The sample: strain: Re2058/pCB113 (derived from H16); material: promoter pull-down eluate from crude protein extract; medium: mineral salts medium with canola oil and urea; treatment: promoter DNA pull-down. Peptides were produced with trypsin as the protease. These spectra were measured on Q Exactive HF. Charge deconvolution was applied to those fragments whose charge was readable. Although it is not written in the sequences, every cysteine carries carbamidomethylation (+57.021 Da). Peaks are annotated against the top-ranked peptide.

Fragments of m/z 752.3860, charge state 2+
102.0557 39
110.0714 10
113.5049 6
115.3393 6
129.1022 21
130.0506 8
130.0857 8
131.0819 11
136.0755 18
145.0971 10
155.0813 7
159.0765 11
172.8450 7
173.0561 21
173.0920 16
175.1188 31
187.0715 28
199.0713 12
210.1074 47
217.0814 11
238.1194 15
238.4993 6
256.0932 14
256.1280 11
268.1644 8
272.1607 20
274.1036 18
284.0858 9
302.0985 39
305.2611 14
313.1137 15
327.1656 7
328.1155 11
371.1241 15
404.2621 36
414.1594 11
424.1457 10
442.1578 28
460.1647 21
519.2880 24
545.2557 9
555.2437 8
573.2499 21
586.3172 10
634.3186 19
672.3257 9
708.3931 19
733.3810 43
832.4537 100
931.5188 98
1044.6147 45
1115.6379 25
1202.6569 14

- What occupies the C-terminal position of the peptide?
  It is arginine (R).

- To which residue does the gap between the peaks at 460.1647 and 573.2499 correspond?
  The gap comes to 113.0852. The residue that fits is leucine or isoleucine (L/I), residue mass 113.0841.

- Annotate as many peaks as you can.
  175.1188 (y1), 404.2621 (y3), 519.2880 (y4), 634.3186 (y5), 733.3810 (y6), 832.4537 (y7), 931.5188 (y8), 1044.6147 (y9), 1115.6379 (y10), 1202.6569 (y11), 173.0561 (b2), 302.0985 (b3), 460.1647 (b5), 573.2499 (b6), 672.3257 (b7), 284.0858 (b3-H2O), 371.1241 (b4-H2O), 442.1578 (b5-H2O), 555.2437 (b6-H2O), 274.1036 (a3), 545.2557 (a6), 131.0819 (internal SA-CO), 159.0765 (internal SA), 187.0715 (internal GE), 199.0713 (internal ES-H2O), 217.0814 (internal ES), 272.1607 (internal SAL), 102.0557 (imm E)

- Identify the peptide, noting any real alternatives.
  DGESALVVVDDKTR [99%]

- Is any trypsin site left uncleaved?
  Cleavage did not occur after K12; the total is 1.

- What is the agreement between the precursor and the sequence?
  A theoretical m/z of 752.3861 puts the error at -0.1 ppm.

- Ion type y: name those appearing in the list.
  y1, y3, y4, y5, y6, y7, y8, y9, y10 and y11.